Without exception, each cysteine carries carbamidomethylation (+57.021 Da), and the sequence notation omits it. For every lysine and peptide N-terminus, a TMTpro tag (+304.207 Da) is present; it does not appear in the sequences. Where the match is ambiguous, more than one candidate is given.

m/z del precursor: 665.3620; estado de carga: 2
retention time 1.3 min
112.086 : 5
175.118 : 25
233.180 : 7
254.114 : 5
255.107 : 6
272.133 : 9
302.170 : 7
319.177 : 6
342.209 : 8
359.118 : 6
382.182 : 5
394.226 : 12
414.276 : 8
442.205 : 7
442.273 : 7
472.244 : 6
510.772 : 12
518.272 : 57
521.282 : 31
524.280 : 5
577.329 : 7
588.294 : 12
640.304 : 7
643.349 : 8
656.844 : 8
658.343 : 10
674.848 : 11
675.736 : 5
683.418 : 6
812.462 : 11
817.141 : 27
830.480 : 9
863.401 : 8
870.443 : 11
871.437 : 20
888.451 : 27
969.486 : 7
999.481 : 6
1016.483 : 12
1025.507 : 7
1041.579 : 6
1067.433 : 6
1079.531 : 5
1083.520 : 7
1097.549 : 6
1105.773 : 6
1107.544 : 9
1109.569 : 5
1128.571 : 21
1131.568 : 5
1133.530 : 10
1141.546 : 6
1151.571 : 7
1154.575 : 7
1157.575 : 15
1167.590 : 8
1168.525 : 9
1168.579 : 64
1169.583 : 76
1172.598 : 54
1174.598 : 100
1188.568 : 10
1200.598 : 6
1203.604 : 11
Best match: HQLETQNR
Probability: 95%
Calculated monoisotopic mass: 1328.7122 Da | Precursor error: -2.0 ppm | Share of listed intensity explained: 26% | Source protein: Alpha-internexin (INA, Q16352) | Location: 113-120 | Species: Homo sapiens | Observed mass: 1328.709 Da | Residues the ladder does not order: Q2-L3, T5-Q6
Identified fragments:
* 112.086 = imm. R-17
* 175.118 = y1
* 272.133 = y2-17
* 414.276 = a1
* 442.273 = b1
* 472.244 = int. QLET
* 518.272 = y4
* 521.282 = b6^2
* 656.844 = precursor-17^2
* 683.418 = b3
* 812.462 = b4
* 870.443 = y7-18
* 871.437 = y7-17
* 888.451 = y7
* 1041.579 = b6

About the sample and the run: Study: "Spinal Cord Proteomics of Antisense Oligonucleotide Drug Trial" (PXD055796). Sample species: Homo sapiens. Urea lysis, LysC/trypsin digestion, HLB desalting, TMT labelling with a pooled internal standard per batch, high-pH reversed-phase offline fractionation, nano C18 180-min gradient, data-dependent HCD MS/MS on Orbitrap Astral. Sample conditions: run type: fraction series; material: spinal cord tissue; extract: high-pH reversed-phase peptide fraction; fraction: 49. enzyme=trypsin. The instrument in this experiment was Orbitrap Astral; ions were fragmented by HCD.